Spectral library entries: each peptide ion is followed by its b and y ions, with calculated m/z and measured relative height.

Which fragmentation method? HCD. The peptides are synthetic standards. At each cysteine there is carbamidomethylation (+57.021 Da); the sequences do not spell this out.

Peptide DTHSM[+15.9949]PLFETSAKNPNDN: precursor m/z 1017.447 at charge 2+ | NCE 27
[354.141]=22 [b3],[362.131]=5 [y3],[441.173]=36 [b4],[459.183]=100 [y4],[573.226]=36 [y5],[588.208]=56 [b5],[701.321]=14 [y6],[723.847]=4 [y13(2+)],[772.358]=8 [y7],[788.359]=18 [b14(2+)]
[798.345]=16 [b7],[836.885]=6 [b15(2+)],[859.390]=11 [y8],[893.907]=14 [b16(2+)],[909.410]=23 [y16(2+)],[945.413]=12 [b8],[951.420]=45 [b17(2+)],[959.934]=21 [y17(2+)],[960.438]=30 [y9],[1074.456]=10 [b9]
[1089.481]=11 [y10],[1236.549]=6 [y11],[1333.573]=6 [b12],[1446.686]=16 [y13],[1461.668]=7 [b13],[1575.711]=4 [b14]

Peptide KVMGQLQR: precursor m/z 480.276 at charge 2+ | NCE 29
[175.119]=7 [y1],[228.171]=6 [b2],[303.178]=2 [y2],[359.211]=3 [b3],[366.695]=1 [y6(2+)],[416.262]=2 [y3],[544.320]=3 [y4],[601.342]=27 [y5],[657.375]=1 [b6],[732.382]=100 [y6]
[785.434]=1 [b7],[831.451]=46 [y7]

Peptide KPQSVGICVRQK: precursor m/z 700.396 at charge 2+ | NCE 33
[147.113]=4 [y1],[226.155]=15 [b2],[354.214]=9 [b3],[431.272]=3 [y3],[441.246]=4 [b4],[530.341]=3 [y4],[540.314]=9 [b5],[563.313]=8 [b10(2+)],[587.822]=10 [y10(2+)],[627.343]=19 [b11(2+)]
[636.348]=100 [y11(2+)],[690.372]=11 [y5],[803.456]=7 [y6],[860.477]=38 [y7],[959.545]=13 [y8],[1046.578]=40 [y9],[1174.636]=20 [y10],[1271.689]=28 [y11]

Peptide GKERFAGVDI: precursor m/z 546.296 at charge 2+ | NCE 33
[132.102]=33 [y1],[186.124]=14 [b2],[247.129]=85 [y2],[309.672]=1 [b5(2+)],[315.166]=4 [b3],[345.190]=9 [b6(2+)],[346.197]=2 [y3],[373.701]=12 [b7(2+)],[403.219]=1 [y4],[423.235]=32 [b8(2+)]
[471.267]=8 [b4],[474.256]=1 [y5],[480.749]=100 [b9(2+)],[517.785]=1 [y9(2+)],[618.336]=6 [b5],[621.324]=1 [y6],[689.373]=18 [b6],[746.394]=32 [b7],[777.425]=5 [y7],[845.463]=55 [b8]
[906.468]=17 [y8],[960.490]=46 [b9]

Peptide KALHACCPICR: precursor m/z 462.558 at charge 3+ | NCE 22
[175.119]=4 [y1],[200.139]=1 [b2],[225.645]=6 [b4(2+)],[261.163]=6 [b5(2+)],[273.147]=28 [y4(2+)],[313.223]=3 [b3],[335.150]=13 [y2],[341.179]=27 [b6(2+)],[353.162]=13 [y5(2+)],[421.194]=60 [b7(2+)]
[433.177]=17 [y6(2+)],[448.234]=10 [y3],[450.282]=18 [b4],[468.696]=19 [y7(2+)],[469.720]=6 [b8(2+)],[521.319]=6 [b5],[526.262]=4 [b9(2+)],[537.226]=18 [y8(2+)],[545.286]=100 [y4],[593.768]=15 [y9(2+)]
[606.278]=1 [b10(2+)],[629.286]=69 [y10(2+)],[681.350]=5 [b6],[705.317]=24 [y5],[841.381]=5 [b7],[865.348]=6 [y6],[936.385]=4 [y7]

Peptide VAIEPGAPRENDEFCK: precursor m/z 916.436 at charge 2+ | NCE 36
[147.113]=24 [y1],[171.113]=72 [b2],[284.197]=46 [b3],[307.143]=74 [y2],[413.239]=12 [b4],[454.212]=23 [y3],[583.254]=17 [y4],[710.320]=97 [y12(2+)],[774.841]=5 [y13(2+)],[1194.521]=32 [y9]
[1249.617]=26 [b12],[1322.579]=15 [y11],[1378.660]=14 [b13],[1419.632]=100 [y12],[1548.675]=7 [y13]

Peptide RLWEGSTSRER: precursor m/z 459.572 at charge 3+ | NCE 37
[175.119]=100 [y1],[228.640]=3 [b3(2+)],[230.635]=2 [y3(2+)],[270.192]=20 [b2],[274.151]=4 [y4(2+)],[293.161]=8 [b4(2+)],[304.162]=18 [y2],[321.672]=2 [b5(2+)],[324.675]=7 [y5(2+)],[368.191]=4 [y6(2+)]
[396.702]=57 [y7(2+)],[456.272]=57 [b3],[461.223]=15 [y8(2+)],[537.278]=11 [b9(2+)],[547.295]=6 [y4],[554.263]=48 [y9(2+)],[585.314]=41 [b4],[601.799]=20 [b10(2+)],[610.805]=60 [y10(2+)],[642.336]=40 [b5]
[648.342]=4 [y5],[729.368]=14 [b6],[735.374]=3 [y6],[792.396]=9 [y7],[830.416]=3 [b7],[917.448]=5 [b8],[921.438]=7 [y8]

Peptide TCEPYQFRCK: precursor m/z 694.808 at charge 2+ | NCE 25
[262.086]=41 [b2],[391.128]=44 [b3],[463.245]=10 [y3],[499.747]=33 [y7(2+)],[564.269]=21 [y8(2+)],[610.313]=13 [y4],[644.284]=14 [y9(2+)],[738.372]=5 [y5],[901.435]=5 [y6],[998.488]=100 [y7]
[1127.530]=26 [y8]

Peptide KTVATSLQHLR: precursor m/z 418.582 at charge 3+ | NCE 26
[175.119]=25 [y1],[213.135]=14 [y3(2+)],[230.150]=9 [b2],[277.164]=8 [y4(2+)],[288.203]=26 [y2],[329.218]=3 [b3],[333.706]=13 [y5(2+)],[377.222]=19 [y6(2+)],[400.255]=7 [b4],[425.262]=84 [y3]
[427.746]=46 [y7(2+)],[463.264]=69 [y8(2+)],[483.772]=3 [b9(2+)],[501.303]=3 [b5],[512.799]=77 [y9(2+)],[553.320]=79 [y4],[563.322]=100 [y10(2+)],[588.335]=33 [b6],[666.405]=25 [y5],[701.419]=14 [b7]
[753.437]=32 [y6],[829.478]=3 [b8],[854.484]=38 [y7],[925.521]=66 [y8]

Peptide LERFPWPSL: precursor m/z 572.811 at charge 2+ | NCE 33
[132.102]=3 [y1],[219.134]=10 [y2],[243.134]=2 [b2],[273.655]=2 [b4(2+)],[316.187]=48 [y3],[322.182]=7 [b5(2+)],[399.235]=11 [b3],[415.221]=9 [b6(2+)],[463.748]=13 [b7(2+)],[502.266]=1 [y4]
[507.264]=1 [b8(2+)],[546.303]=12 [b4],[599.319]=1 [y5],[643.356]=7 [b5],[829.436]=100 [b6],[902.488]=6 [y7],[1013.520]=4 [b8],[1031.531]=4 [y8]